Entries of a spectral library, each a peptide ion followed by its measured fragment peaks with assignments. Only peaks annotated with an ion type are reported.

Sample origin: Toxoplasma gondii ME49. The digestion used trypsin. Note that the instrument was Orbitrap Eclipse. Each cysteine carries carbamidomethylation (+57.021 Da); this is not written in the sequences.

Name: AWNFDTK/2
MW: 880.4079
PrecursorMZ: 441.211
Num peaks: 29
84.081 377 immonium K-NH3
87.055 106 immonium N
88.039 53 immonium D
120.081 555 immonium F
129.102 483 y_1-H2O
130.086 184 y_1-NH3
147.113 364 y_1
159.092 341 immonium W
230.129 855 a_2
230.151 147 y_2-H2O
234.124 236 internal-NF-CO
248.161 999 y_2
258.124 322 b_2
262.119 275 internal-NF
263.103 45 internal-FD
301.129 74 internal-WN
345.178 86 y_3-H2O
363.188 352 y_3
364.154 37 internal-FDT
377.145 173 internal-NFD
397.178 94 y_6-NH3(2+)
478.195 67 internal-NFDT
492.249 41 y_4-H2O
510.257 291 y_4
606.283 83 y_5-H2O
607.273 212 y_5-NH3
624.299 979 y_5
793.348 33 y_6-NH3
810.378 156 y_6
Confidence: very strong

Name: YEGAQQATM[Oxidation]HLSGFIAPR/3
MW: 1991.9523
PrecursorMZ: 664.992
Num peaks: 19
110.071 180 immonium H
120.080 266 immonium F
136.075 999 immonium Y
175.119 299 y_1
265.119 598 a_2
272.171 214 y_2
293.116 206 b_2
343.209 170 y_3
350.135 159 b_3
499.282 191 y_9(2+)
658.838 189 y_12(2+)
660.384 248 y_6
714.361 217 y_13-NH3(2+)
747.415 538 y_7
778.396 170 y_14-NH3(2+)
818.929 435 y_16-CH4SO(2+)
850.935 471 y_16(2+)
997.566 369 y_9
1181.645 155 y_11-CH4SO
Confidence: very strong